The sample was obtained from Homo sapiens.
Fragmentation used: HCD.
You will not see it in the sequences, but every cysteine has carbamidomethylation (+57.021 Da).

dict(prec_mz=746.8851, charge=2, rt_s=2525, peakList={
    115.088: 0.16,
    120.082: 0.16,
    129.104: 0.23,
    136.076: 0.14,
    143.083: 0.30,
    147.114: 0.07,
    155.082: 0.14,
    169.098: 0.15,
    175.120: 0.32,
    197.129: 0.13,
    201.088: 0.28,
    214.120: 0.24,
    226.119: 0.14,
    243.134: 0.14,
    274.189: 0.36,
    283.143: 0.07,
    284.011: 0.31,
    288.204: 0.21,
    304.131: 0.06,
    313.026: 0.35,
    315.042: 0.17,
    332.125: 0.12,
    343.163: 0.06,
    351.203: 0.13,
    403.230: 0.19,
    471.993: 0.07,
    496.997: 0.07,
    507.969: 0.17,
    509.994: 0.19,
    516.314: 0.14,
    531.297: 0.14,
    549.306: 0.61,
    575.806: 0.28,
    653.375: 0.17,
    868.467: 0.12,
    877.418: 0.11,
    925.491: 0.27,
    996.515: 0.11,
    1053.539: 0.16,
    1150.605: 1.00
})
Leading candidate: AAAEPGAGSQHLEVR
P(correct): 0.99
Chemical formula: C62H101N21O22
Protein match: DNA replication licensing factor MCM6 (MCM6, Q14566)
Order not fixed by the main ion series: G6-A7, S9-Q10
Matched peaks: 115.088 [a2], 143.083 [b2], 155.082 [int PG], 175.120 [y1], 201.088 [int AE], 214.120 [b3], 226.119 [int PGA], 243.134 [int LE], 274.189 [y2], 283.143 [int PGAG], 343.163 [b4], 403.230 [y3], 516.314 [y4], 575.806 [y11++], 653.375 [y5], 868.467 [y7], 925.491 [y8], 1053.539 [y10], 1150.605 [y11]